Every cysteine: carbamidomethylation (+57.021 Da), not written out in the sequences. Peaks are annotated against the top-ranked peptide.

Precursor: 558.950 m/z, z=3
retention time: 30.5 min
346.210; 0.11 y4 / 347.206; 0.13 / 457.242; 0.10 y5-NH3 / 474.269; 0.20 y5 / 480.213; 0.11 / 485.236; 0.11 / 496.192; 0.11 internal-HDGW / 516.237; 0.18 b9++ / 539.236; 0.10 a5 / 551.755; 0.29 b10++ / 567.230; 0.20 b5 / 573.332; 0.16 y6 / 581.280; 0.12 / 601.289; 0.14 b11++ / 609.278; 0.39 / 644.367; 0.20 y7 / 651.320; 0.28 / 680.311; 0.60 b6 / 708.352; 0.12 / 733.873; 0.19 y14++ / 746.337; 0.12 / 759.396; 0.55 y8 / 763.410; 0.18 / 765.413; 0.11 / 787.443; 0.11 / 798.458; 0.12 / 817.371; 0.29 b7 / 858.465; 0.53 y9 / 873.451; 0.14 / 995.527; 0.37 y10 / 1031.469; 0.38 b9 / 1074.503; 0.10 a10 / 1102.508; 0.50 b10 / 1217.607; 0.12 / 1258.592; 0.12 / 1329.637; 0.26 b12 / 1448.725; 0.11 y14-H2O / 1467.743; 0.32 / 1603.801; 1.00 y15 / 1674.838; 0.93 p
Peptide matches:
#1 AHDGWLHVDAVQAAGK (0.99)
Modifications: none
Chemical formula: C74H111N23O22
Intensity explained: 75%
Cleavages seen: 10 of 15
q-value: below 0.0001
From protein: Cysteine desulfurase (CCNA_01941, A0A0H3CAQ6)
Protein positions: 166-181
Taxon: Caulobacter vibrioides
Order not fixed by the main ion series: D3-W5, A13-K16

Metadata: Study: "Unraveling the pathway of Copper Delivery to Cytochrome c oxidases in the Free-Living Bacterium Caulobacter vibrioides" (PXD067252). This one is from Caulobacter vibrioides NA1000. Cleavage enzyme: trypsin. The instrument was timsTOF Pro.